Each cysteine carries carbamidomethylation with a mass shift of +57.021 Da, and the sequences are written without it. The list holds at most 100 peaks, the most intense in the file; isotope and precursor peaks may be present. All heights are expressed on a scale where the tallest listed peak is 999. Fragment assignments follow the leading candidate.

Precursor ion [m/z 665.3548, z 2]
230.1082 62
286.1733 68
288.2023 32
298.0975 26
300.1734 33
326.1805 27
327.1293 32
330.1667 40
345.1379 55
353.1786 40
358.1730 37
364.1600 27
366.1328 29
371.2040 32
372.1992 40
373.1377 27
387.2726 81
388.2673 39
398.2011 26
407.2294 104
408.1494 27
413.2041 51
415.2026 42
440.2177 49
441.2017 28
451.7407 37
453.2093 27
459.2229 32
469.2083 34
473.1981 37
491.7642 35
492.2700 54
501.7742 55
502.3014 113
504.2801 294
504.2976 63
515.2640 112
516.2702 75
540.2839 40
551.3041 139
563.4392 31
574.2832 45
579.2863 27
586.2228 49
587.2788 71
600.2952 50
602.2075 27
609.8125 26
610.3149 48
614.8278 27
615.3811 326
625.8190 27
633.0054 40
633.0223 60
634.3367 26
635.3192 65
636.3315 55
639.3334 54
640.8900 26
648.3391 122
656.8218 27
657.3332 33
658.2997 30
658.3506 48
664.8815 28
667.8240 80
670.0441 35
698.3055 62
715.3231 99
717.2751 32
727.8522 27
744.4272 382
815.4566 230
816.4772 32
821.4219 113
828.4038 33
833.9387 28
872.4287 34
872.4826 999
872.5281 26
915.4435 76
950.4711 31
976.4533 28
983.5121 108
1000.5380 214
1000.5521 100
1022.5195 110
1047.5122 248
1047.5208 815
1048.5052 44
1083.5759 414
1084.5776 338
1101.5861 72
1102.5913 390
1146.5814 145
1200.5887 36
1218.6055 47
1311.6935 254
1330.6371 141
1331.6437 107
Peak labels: 872.4826 y8, 1083.5759 y10-18, 744.4272 y6, 1084.5776 y10-18 13C, 615.3811 y5, 815.4566 y7, 1000.5380 y9, 551.3041 y10^2, 502.3014 y4, 983.5121 y9-17, 715.3231 b7, 387.2726 y3, 1101.5861 y10, 698.3055 b7-17, 345.1379 DTQ internal, 492.2700 y9-17^2, 600.2952 y11-17^2, 440.2177 b4-18, 330.1667 b3, 358.1730 TQGA internal, 491.7642 y9-18^2, 828.4038 b8, 288.2023 y2, 327.1293 DTQ-18 internal, 441.2017 b4-17
Plausible peptides:
1. IDTQGAELDVLR [firm]
Mods: none | Chemical formula: C56H96N16O21 | Calculated mass: 1328.6936 Da | Precursor mass error: +1.1 ppm | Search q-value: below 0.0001 | Organism: Caulobacter vibrioides | Neutral mass: 1328.695 Da

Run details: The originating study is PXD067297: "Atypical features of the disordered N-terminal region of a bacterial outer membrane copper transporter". Sample origin: Caulobacter vibrioides NA1000. Recorded for this sample: strain: NA1000; medium: PYE. The proteins had been digested by trypsin. Measured on timsTOF Pro.